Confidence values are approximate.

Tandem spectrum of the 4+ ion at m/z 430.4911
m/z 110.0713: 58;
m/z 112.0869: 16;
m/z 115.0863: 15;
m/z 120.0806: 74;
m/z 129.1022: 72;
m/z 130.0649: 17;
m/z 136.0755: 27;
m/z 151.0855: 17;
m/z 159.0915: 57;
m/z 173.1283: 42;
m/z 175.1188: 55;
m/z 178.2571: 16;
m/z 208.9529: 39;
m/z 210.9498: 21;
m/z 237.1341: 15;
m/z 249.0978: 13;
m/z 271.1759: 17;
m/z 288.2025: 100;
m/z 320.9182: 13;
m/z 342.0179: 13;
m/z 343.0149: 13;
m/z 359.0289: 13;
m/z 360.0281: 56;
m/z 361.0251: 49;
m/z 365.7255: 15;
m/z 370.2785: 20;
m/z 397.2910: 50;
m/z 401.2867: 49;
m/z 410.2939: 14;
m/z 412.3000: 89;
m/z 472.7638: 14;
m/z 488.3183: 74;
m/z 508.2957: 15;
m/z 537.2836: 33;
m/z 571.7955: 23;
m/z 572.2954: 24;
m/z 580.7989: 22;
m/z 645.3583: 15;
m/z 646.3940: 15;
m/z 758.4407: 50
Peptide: ITHRIHWESASLLR
How sure: 99%
Formula: C77H123N25O20
Precursor mass error: -1.4 ppm
Share of listed intensity explained: 45%
Bonds covered: 9 of 13
Source protein: Complement C3 (C3, P01024)
Position in protein: 1307-1320
Neutral mass: 1717.935 Da
Annotated peaks:
m/z 110.0713: 58 [immonium H];
m/z 112.0869: 16 [immonium R-NH3];
m/z 115.0863: 15 [?];
m/z 120.0806: 74 [?];
m/z 129.1022: 72 [?];
m/z 130.0649: 17 [?];
m/z 136.0755: 27 [?];
m/z 151.0855: 17 [?];
m/z 159.0915: 57 [immonium W];
m/z 173.1283: 42 [?];
m/z 175.1188: 55 [y1];
m/z 178.2571: 16 [?];
m/z 208.9529: 39 [?];
m/z 210.9498: 21 [?];
m/z 237.1341: 15 [?];
m/z 249.0978: 13 [?];
m/z 271.1759: 17 [y2-NH3];
m/z 288.2025: 100 [y2];
m/z 320.9182: 13 [?];
m/z 342.0179: 13 [?];
m/z 343.0149: 13 [?];
m/z 359.0289: 13 [?];
m/z 360.0281: 56 [?];
m/z 361.0251: 49 [?];
m/z 365.7255: 15 [?];
m/z 370.2785: 20 [?];
m/z 397.2910: 50 [?];
m/z 401.2867: 49 [y3];
m/z 410.2939: 14 [?];
m/z 412.3000: 89 [?];
m/z 472.7638: 14 [b7 2+];
m/z 488.3183: 74 [y4];
m/z 508.2957: 15 [b4];
m/z 537.2836: 33 [b8 2+];
m/z 571.7955: 23 [b9-H2O 2+];
m/z 572.2954: 24 [b9-H2O 2+ isotope];
m/z 580.7989: 22 [b9 2+];
m/z 645.3583: 15 [?];
m/z 646.3940: 15 [?];
m/z 758.4407: 50 [b6]

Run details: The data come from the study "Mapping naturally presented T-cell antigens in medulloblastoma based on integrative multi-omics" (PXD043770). Sampled organism(s): Homo sapiens. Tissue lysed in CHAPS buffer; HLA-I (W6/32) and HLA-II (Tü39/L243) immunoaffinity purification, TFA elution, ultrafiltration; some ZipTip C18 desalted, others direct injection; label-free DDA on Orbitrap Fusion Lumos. Recorded for this sample: material: brain tumor tissue; clinical group: medulloblastoma; extract: HLA class II immunoprecipitation (Tü39 and L243). The peptides were not produced by a protease digestion step. Data were collected with HCD fragmentation on Orbitrap Fusion Lumos.